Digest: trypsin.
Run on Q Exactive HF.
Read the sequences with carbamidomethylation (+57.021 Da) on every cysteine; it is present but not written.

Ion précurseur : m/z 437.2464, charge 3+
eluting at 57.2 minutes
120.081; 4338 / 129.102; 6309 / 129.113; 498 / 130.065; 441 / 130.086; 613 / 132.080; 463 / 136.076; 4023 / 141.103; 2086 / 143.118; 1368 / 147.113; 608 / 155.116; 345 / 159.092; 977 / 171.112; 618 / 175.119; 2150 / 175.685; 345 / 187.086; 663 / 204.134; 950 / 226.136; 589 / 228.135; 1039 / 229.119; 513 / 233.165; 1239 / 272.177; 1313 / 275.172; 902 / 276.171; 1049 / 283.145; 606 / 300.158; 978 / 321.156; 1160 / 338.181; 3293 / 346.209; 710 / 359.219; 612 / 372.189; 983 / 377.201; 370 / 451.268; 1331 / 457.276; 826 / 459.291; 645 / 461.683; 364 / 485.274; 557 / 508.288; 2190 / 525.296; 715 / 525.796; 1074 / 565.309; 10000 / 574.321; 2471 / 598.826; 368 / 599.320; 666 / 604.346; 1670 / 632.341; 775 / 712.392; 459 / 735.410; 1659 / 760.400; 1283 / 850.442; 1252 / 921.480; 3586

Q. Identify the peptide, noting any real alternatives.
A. IFKADGLGGLYR
Certainty: 0.99

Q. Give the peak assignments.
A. 120.081 = imm. F, 129.113 = imm. R, 136.076 = imm. Y, 143.118 = internal-GL-CO, 171.112 = internal-GL, 175.119 = y1, 226.136 = y3++, 228.135 = internal-GLG, 233.165 = a2, 276.171 = internal-FK, 321.156 = y2-NH3, 338.181 = y2, 372.189 = internal-KADG, 451.268 = y3, 508.288 = y4, 525.296 = y10++, 565.309 = y5, 598.826 = y11++, 604.346 = a6, 632.341 = b6, 735.410 = y7, 850.442 = y8, 921.480 = y9